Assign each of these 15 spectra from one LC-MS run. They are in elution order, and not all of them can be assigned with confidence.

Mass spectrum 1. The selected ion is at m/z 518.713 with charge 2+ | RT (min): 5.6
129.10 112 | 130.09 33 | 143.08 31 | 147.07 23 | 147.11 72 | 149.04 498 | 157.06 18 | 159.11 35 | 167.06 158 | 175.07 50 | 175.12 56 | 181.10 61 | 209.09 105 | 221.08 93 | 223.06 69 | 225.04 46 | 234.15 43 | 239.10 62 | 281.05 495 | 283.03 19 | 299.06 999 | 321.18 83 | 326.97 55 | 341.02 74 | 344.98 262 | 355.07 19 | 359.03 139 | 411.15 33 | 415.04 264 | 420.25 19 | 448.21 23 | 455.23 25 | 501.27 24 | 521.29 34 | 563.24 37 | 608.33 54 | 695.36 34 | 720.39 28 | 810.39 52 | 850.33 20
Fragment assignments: 175.12 is y1, 563.24 is y5, 448.21 is y4
Best hit: GDDSVDASDR [0.90]
Calculated monoisotopic mass: 1035.4105 Da; Explained intensity: 3%; Bonds covered: 3 of 9

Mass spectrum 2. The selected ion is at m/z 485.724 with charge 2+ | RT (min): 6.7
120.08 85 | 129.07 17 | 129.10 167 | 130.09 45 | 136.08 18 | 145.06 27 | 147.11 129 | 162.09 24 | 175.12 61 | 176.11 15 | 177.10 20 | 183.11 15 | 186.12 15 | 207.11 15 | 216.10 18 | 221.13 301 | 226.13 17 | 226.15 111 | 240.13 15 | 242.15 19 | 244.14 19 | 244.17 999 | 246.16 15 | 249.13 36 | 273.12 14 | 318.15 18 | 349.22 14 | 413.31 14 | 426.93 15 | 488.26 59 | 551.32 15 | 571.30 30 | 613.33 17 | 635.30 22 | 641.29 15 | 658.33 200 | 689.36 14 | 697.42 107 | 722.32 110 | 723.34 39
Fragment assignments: 221.13 is a2, 658.33 is y6-CH4SO, 722.32 is y6, 120.08 is F immonium, 175.12 is y1, 488.26 is y4, 249.13 is b2, 635.30 is y5, 318.15 is y5++, 246.16 is y2
Best hit: TFSM[+15.9949]NQAR [0.99]
Calculated monoisotopic mass: 969.4338 Da; Explained intensity: 31%; Bonds covered: 5 of 7

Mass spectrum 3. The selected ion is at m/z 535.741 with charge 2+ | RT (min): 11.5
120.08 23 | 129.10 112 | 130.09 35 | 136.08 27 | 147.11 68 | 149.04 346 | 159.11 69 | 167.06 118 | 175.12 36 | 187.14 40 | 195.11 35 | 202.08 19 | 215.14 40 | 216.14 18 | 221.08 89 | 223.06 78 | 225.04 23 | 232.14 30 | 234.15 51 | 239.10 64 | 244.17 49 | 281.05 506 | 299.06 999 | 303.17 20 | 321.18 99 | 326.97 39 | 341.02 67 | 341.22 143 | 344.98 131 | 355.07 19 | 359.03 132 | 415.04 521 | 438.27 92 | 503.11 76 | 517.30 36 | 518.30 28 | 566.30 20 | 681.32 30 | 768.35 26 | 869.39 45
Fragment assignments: 869.39 is y7, 175.12 is y1, 681.32 is y5, 136.08 is Y immonium, 768.35 is y6, 566.30 is y4, 202.08 is b2
Best hit: SNTSDEYVR [0.90]
Calculated monoisotopic mass: 1069.4676 Da; Explained intensity: 5%; Bonds covered: 5 of 8

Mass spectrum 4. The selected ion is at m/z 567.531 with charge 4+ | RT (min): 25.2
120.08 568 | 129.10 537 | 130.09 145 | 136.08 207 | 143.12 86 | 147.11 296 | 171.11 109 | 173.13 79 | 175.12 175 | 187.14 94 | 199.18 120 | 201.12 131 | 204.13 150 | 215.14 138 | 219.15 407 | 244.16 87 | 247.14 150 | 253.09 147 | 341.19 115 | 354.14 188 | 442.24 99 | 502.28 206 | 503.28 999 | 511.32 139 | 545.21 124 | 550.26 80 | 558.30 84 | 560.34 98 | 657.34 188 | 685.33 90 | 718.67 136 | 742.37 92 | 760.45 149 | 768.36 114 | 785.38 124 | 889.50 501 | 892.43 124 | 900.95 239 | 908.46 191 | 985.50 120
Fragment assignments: 120.08 is F immonium, 129.10 is y1-H2O, 147.11 is y1, 900.95 is y16++, 354.14 is int. TDH, 657.34 is y6, 204.13 is y2, 130.09 is y1-NH3, 215.14 is b2, 718.67 is y19+++, 785.38 is y7, 892.43 is y16-NH3++, 985.50 is y9, 341.19 is y3, 768.36 is y7-NH3, 442.24 is y4, 187.14 is a2, 685.33 is b12++
Best hit: ITDHPEADKFQSLQSQTHGK [0.99]
Calculated monoisotopic mass: 2266.0978 Da; Explained intensity: 44%; Bonds covered: 11 of 19

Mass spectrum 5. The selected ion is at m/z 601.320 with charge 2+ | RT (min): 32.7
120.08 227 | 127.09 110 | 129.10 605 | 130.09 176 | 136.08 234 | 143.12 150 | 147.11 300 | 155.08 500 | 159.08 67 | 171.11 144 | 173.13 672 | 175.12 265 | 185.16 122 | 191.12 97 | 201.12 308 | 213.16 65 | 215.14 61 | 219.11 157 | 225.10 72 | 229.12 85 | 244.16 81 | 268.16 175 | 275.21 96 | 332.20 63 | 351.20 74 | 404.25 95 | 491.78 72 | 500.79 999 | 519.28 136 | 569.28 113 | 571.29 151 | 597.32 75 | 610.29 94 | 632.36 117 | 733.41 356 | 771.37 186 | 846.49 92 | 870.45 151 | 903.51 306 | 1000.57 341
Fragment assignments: 175.12 is y1, 120.08 is F immonium, 771.37 is y7, 219.11 is b2, 870.45 is y8, 571.29 is y5, 191.12 is a2, 332.20 is b3
Best hit: AFIVAEPQGNR [0.99]
Calculated monoisotopic mass: 1200.6251 Da; Explained intensity: 16%; Bonds covered: 5 of 10

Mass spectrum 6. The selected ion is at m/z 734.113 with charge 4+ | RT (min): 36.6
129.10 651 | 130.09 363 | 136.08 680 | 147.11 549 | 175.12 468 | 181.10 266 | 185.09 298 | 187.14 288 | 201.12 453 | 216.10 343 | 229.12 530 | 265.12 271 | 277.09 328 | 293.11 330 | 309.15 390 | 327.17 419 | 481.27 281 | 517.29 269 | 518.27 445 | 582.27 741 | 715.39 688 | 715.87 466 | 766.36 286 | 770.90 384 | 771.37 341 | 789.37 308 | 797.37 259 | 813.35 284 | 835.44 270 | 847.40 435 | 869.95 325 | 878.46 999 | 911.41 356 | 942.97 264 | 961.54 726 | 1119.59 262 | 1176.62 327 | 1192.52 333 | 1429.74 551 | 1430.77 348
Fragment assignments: 878.46 is y15++, 715.39 is y12++, 129.10 is y1-H2O, 1429.74 is y12, 147.11 is y1, 229.12 is b2, 201.12 is a2, 327.17 is int. PTQ, 309.15 is int. PTQ-H2O, 770.90 is y13-NH3++, 130.09 is y1-NH3, 869.95 is y15-NH3++, 789.37 is b8, 942.97 is y16++, 1119.59 is y9
Best hit: IDSESGTVIM[+15.9949]EPTQPNVHEQLINHTK [0.90]
Calculated monoisotopic mass: 2932.4237 Da; Explained intensity: 43%; Bonds covered: 7 of 25; Taxon: Arabidopsis thaliana

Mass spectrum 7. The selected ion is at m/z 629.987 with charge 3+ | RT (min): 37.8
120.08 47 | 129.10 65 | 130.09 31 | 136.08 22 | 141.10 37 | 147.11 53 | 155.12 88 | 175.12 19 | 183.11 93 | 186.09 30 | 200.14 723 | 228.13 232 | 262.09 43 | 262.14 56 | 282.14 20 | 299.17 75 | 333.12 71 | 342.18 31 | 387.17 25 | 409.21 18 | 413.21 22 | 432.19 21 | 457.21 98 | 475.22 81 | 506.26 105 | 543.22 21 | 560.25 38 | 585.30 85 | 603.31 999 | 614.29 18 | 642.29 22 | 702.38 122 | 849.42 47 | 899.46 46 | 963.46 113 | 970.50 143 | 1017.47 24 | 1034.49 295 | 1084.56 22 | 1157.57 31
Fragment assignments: 200.14 is a2, 228.13 is b2, 970.50 is y9-NH3, 129.10 is y1-H2O, 147.11 is y1, 120.08 is F immonium, 130.09 is y1-NH3, 413.21 is int. GLNQ, 1084.56 is y10
Best hit: QVFGDKEPDAEGLNQLK [0.60]

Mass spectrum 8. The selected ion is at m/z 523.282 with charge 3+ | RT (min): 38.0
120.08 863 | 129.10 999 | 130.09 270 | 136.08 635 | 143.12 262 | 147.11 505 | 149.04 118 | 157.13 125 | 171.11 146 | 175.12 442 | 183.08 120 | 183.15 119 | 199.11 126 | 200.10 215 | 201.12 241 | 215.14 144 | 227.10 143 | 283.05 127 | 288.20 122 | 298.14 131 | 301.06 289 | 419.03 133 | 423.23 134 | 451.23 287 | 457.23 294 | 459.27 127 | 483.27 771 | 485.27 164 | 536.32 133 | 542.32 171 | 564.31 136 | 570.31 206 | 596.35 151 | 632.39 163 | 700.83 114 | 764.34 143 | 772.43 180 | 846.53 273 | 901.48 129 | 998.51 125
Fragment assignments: 136.08 is Y immonium, 175.12 is y1, 457.23 is b3, 570.31 is b4, 772.43 is y7, 542.32 is a4, 298.14 is int. PEA, 901.48 is y8, 459.27 is y4, 998.51 is y9
Best hit: RYHLPEAELLNGR [0.99]
Calculated monoisotopic mass: 1566.8267 Da; Explained intensity: 24%; Bonds covered: 6 of 12

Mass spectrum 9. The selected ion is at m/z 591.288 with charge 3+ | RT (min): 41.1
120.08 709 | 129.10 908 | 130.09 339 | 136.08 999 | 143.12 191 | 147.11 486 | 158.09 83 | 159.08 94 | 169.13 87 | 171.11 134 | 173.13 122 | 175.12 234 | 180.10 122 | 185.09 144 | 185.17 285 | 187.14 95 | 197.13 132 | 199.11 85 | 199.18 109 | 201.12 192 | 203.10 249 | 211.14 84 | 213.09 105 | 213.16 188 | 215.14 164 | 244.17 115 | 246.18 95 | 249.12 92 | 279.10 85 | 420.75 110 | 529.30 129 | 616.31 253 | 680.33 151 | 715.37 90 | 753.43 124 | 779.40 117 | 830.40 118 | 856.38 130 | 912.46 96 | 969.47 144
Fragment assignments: 136.08 is Y immonium, 129.10 is y1-H2O, 147.11 is y1, 130.09 is y1-NH3, 616.31 is y5, 680.33 is b6, 830.40 is y7, 779.40 is b7, 715.37 is y6
Best hit: KTSAEYVYDVPEGWK [0.90]
Calculated monoisotopic mass: 1770.8465 Da; Explained intensity: 42%; Bonds covered: 6 of 14

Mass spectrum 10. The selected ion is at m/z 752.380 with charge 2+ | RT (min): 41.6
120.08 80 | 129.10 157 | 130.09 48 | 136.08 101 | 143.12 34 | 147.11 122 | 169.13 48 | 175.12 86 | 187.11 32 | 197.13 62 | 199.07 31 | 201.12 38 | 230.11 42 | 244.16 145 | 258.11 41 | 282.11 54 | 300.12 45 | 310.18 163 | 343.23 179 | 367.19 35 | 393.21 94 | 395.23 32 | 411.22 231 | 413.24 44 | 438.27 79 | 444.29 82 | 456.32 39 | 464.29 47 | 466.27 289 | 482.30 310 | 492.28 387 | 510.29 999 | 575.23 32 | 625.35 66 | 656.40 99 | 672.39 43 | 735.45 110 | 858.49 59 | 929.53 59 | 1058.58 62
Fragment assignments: 343.23 is y3, 129.10 is y1-H2O, 147.11 is y1, 1058.58 is y10, 929.53 is y9, 858.49 is y8, 130.09 is y1-NH3, 300.12 is b3-H2O, 672.39 is y6, 456.32 is y4, 575.23 is b5, 199.07 is b2-H2O
Best hit: [+42.0106]-SSTQEASVTDLPVK [0.99]
Calculated monoisotopic mass: 1502.7464 Da; Explained intensity: 19%; Bonds covered: 7 of 13

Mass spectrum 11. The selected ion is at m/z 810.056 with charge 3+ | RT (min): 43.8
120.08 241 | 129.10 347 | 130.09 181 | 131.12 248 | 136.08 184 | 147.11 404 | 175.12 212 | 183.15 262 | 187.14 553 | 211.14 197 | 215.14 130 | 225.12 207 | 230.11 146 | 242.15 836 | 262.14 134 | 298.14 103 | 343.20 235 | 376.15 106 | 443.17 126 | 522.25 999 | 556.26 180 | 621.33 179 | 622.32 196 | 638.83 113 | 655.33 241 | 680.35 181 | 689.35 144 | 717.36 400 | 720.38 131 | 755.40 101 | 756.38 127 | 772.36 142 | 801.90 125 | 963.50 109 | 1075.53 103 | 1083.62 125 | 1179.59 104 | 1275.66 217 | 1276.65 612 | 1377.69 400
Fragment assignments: 187.14 is a2, 147.11 is y1, 717.36 is y6, 129.10 is y1-H2O, 130.09 is y1-NH3, 680.35 is y13++, 215.14 is b2
Best hit: TLNNLDM[+15.9949]NHNGITGSIPAEWSK [0.60]

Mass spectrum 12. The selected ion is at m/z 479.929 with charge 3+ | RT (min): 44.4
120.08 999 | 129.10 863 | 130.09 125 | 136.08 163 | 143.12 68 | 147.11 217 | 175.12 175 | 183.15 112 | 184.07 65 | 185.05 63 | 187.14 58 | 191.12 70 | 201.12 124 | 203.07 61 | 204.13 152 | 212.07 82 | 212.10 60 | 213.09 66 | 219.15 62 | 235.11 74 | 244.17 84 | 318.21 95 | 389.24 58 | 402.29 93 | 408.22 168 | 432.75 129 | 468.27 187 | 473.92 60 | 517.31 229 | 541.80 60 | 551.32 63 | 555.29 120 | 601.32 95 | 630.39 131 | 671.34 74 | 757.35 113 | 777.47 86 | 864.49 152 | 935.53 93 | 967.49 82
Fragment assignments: 120.08 is F immonium, 129.10 is y1-H2O, 147.11 is y1, 408.22 is y4, 204.13 is y2, 130.09 is y1-NH3, 555.29 is y5, 757.35 is y7, 967.49 is y9, 213.09 is b2-NH3, 551.32 is b5-NH3, 212.10 is b2-H2O, 473.92 is prec-H2O+++
Best hit: QTLKPLSDFGFGK [0.99]
Calculated monoisotopic mass: 1436.7664 Da; Explained intensity: 53%; Bonds covered: 6 of 12; Taxon: Arabidopsis thaliana

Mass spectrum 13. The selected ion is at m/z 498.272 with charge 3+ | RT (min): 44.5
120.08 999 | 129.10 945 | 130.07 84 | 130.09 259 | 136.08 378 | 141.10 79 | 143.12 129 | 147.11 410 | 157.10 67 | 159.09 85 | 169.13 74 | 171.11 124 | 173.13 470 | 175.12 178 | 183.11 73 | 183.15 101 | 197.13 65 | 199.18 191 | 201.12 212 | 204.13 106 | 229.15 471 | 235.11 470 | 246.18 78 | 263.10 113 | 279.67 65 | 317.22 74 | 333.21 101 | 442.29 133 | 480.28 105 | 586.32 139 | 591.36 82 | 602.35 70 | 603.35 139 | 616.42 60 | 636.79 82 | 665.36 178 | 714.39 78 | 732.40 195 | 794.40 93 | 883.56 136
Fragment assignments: 120.08 is F immonium, 129.10 is y1-H2O, 229.15 is y2-NH3, 173.13 is a2, 235.11 is int. FS, 147.11 is y1, 130.09 is y1-NH3, 201.12 is b2, 665.36 is y6, 586.32 is b5, 480.28 is y4, 333.21 is y3, 794.40 is y7, 246.18 is y2, 183.11 is b2-H2O
Best hit: SLKEQLENAFSVK [0.99]
Calculated monoisotopic mass: 1491.7933 Da; Explained intensity: 63%; Bonds covered: 8 of 12

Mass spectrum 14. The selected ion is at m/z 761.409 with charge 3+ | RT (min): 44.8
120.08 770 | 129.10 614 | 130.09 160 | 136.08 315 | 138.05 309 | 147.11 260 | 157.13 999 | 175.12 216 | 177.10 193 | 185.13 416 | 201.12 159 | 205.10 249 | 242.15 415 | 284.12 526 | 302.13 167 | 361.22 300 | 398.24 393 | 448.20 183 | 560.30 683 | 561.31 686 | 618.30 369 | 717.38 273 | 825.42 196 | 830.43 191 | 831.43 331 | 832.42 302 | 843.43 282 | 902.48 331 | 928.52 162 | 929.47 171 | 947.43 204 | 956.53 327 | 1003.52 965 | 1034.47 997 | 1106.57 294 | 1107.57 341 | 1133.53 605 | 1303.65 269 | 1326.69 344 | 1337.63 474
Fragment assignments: 129.10 is y1-H2O, 398.24 is y4, 1326.69 is y13, 956.53 is b8, 843.43 is b7, 147.11 is y1, 825.42 is b7-H2O, 130.09 is y1-NH3
Best hit: RPVIEM[+15.9949]TIPSTLDNTISPPGK [0.60]
Likely co-fragmented peptide: AIGFVSDDVGLDADK, charge 2, m/z 761.38; its peaks: 185.13 is b2, 242.15 is b3, 448.20 is y4, 717.38 is y7, 1034.47 is y10, 1133.53 is y11, 1337.63 is y13

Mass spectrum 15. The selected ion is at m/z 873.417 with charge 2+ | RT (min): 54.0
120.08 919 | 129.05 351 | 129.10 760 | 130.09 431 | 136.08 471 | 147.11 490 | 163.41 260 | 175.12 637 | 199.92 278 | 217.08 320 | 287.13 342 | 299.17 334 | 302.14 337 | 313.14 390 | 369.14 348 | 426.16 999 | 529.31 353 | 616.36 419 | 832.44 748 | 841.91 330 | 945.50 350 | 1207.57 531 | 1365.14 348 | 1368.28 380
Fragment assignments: 426.16 is b4, 129.10 is y1-H2O, 832.44 is y8, 1207.57 is y11, 147.11 is y1, 130.09 is y1-NH3, 616.36 is y6, 369.14 is b3
Best hit: [-17.0265]-QEQGLDM[+15.9949]ISEGLDALK [0.90]
Calculated monoisotopic mass: 1744.8189 Da; Explained intensity: 42%; Bonds covered: 6 of 15; Taxon: Arabidopsis thaliana

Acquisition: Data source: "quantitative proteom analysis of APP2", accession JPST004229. The sample analysed here came from Arabidopsis thaliana. The protein sample was treated with trypsin for digestion. Acquired on Orbitrap Exploris 480 with HCD.